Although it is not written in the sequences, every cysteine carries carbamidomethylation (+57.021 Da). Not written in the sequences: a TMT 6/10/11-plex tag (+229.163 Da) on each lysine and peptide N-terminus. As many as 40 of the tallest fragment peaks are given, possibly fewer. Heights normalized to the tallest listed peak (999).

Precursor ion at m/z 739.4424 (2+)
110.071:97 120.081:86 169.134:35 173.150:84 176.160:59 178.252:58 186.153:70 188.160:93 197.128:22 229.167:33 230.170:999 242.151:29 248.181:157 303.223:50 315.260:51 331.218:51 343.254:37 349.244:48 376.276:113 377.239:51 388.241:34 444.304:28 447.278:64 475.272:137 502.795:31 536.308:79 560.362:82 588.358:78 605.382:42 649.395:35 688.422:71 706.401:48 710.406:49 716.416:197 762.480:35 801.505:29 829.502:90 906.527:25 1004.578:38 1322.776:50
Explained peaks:
ion	m/z
y1	376.276
y2	536.308
y3	649.395
y4	762.480
b1	331.218
b2	388.241
b3	475.272
b4	588.358
b5	716.416
b6	829.502
a1	303.223
a3	447.278
a4	560.362
a5	688.422
a6	801.505
whole tag	230.170
Proposed peptide: TGSLQLICK
ID confidence: almost certain, 99%
Not ruled out: -
Mods: only the fixed ones | Chemical formula: C59[13C]8H118N14[15N]2O18S | Calculated monoisotopic mass: 1476.8740 Da | Precursor mass error: -2.5 ppm | Explained intensity: 62% | Backbone bonds with an ion: 8 of 8 | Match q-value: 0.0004 | Protein: E3 ubiquitin-protein ligase ZFP91 (ZFP91, Q96JP5) | Position in protein: 175-183 | Protein's organism: Homo sapiens | Precursor neutral mass: 1476.870 Da | Stretches of unproven order: none

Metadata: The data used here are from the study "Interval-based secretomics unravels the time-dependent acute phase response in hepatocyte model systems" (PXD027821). Organism: Homo sapiens. Sample details: material: secretome (cell culture supernatant). The digesting enzyme was trypsin. MS instrument: Q Exactive.